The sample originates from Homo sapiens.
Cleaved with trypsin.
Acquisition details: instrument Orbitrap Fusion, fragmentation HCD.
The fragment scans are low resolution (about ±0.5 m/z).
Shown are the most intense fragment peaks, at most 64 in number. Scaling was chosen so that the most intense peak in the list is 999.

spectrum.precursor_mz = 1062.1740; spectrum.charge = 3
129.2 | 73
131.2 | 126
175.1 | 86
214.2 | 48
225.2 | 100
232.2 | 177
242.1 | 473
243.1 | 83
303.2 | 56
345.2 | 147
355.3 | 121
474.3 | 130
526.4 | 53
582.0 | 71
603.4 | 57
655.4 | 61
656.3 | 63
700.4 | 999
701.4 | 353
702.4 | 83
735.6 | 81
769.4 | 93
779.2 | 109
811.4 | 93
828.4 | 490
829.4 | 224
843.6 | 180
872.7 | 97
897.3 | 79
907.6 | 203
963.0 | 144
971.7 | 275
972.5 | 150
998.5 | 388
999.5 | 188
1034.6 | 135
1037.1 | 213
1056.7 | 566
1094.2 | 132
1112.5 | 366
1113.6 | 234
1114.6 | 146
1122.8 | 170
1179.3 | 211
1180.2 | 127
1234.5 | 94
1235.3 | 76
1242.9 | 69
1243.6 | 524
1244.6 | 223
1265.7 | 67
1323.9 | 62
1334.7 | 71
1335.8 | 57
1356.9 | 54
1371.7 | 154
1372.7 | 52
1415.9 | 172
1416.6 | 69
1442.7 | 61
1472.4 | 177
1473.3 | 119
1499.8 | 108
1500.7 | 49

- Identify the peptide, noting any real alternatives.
  IQLGKDNQHQGSYSEGAQMNGIQPEEIGR
P(correct): 99%
Also possible: none

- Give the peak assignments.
  y6 (700.4), y11 (1243.6), y7 (828.4), b2 (242.1), y9 (998.5), y10 (1112.5), y6 13C (701.4), b18^2+ (971.7), y10 13C (1113.6), y7 13C (829.4), y11 13C (1244.6), b19^2+ (1037.1), b22^2+ (1179.3), b17^2+ (907.6), y9 13C (999.5), b15^2+ (843.6), y2 (232.2), y27^2+ (1472.4), y26^2+ (1415.9), b21^2+ (1122.8), y12 (1371.7), y3 (345.2), b9 (1034.6), b20^2+ (1094.2), y4 (474.3), b3 (355.3), b14^2+ (779.2), y14 (1499.8), b2-NH3 (225.2), b7 (769.4), y7-NH3 (811.4), y1 (175.1), b13^2+ (735.6), y23^2+ (1265.7), b6 (655.4), y13 (1442.7), y5 (603.4), y12 13C (1372.7), y14 13C (1500.7)

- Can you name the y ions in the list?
  y1, y2, y3, y4, y5, y6, y7, y9, y10, y11, y12, y13, y14, y23, y26 and y27.

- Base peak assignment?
  The peak at m/z 700.4 is assigned to y6, which represents the last 6 residues (PEEIGR), charge 1+.